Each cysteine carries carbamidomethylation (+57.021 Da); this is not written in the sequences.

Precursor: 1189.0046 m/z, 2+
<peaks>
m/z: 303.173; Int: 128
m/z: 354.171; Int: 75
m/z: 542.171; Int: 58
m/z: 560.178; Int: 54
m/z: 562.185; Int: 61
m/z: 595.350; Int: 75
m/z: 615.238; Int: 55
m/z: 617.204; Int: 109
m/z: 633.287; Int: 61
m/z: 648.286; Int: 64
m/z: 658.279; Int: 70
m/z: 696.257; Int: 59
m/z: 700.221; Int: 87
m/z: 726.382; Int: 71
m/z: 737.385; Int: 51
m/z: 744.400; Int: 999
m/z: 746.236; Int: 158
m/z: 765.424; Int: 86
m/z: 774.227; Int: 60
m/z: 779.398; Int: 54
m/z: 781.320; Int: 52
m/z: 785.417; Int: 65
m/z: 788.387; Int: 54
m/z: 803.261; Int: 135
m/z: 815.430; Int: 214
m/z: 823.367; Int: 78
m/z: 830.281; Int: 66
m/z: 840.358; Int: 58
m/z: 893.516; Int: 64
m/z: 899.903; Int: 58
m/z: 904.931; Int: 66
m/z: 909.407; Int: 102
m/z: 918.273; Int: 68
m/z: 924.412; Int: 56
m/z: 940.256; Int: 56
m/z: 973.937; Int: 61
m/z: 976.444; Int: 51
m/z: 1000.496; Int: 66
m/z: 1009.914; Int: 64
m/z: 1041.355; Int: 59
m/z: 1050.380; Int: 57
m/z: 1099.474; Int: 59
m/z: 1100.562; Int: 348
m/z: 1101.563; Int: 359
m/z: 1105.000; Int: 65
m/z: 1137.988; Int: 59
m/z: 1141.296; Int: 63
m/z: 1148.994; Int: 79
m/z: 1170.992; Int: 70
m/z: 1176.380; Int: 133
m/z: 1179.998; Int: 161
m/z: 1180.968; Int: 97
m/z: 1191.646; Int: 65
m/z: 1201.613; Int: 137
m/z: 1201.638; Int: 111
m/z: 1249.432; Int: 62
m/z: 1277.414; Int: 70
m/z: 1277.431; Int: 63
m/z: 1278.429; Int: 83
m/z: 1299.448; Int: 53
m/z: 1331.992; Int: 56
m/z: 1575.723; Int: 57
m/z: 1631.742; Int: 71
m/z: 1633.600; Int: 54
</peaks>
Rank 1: DADEEGEGDEETPTSAPGSSLAGR
Estimated probability: 0.90
Modifications: none
Chemical formula: C93H145N27O46
Mass error: +4.6 ppm
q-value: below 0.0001
Source protein: Guanine nucleotide-binding protein-like 1 (GNL1, P36915)
Organism: Homo sapiens
Residues the ladder does not order: D1-E4, D9-E11, P13-S15, P17-L21, A22-R24
Peak identities:
- y3, 303.173
- y8, 744.400
- y9, 815.430
- y12, 1100.562
- y13, 1201.613
- y17, 1631.742
- y19^2+, 909.407
- y20^2+, 973.937
- b5, 560.178
- b6, 617.204
- b7, 746.236
- b8, 803.261
- b11, 1176.380
- b12, 1277.431
- b16, 1633.600
- y8-18, 726.382
- b5-18, 542.171
- a12, 1249.432
- precursor-18^2+, 1179.998
- y12 isotope, 1101.563
- b12 isotope, 1278.429

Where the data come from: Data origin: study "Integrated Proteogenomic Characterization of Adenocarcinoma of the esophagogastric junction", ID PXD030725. Sample from Homo sapiens. Experimental condition: material: esophagogastric junction tissue. Proteolysis: trypsin. Acquisition was done on autoflex.